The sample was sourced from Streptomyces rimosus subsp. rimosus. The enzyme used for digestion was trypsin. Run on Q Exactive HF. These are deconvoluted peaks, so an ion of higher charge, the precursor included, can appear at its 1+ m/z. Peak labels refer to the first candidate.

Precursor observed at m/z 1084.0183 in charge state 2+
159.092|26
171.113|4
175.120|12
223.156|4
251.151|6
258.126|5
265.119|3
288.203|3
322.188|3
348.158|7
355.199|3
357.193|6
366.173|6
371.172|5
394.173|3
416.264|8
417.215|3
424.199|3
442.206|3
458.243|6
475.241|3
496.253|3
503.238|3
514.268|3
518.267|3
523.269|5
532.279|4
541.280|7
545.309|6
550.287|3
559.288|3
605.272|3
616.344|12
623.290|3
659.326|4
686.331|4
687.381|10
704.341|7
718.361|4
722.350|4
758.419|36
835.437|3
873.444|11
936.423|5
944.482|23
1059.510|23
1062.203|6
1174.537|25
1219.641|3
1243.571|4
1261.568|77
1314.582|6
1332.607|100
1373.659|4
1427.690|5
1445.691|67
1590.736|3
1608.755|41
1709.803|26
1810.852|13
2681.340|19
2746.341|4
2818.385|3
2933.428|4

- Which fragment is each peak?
  1332.607 = y13, 1261.568 = y12, 1445.691 = y14, 1608.755 = y15, 758.419 = y7, 1709.803 = y16, 159.092 = Imm-W, 1174.537 = y11, 1059.510 = y10, 944.482 = y9, 1810.852 = y17, 175.120 = y1, 616.344 = y5, 873.444 = y8, 687.381 = y6, 416.264 = y3, 704.341 = b6-H2O, 541.280 = b5-H2O, 357.193 = b3, 545.309 = y4, 458.243 = b4, 258.126 = int. AW, 1427.690 = y14-H2O, 722.350 = b6, 171.113 = b2, 265.119 = int. TY, 559.288 = b5, 288.203 = y2, 835.437 = b7, 1590.736 = y15-H2O

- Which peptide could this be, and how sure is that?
  VAWTTYLASDDADAAAEQIR
ID confidence: 99%

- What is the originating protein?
  27 kDa antigen Cfp30B (SRIMR7_09965, A0ABY3YXH5), residues 73 to 92.

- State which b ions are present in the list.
  b2, b3, b4, b5, b6 and b7.

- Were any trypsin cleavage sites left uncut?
  No.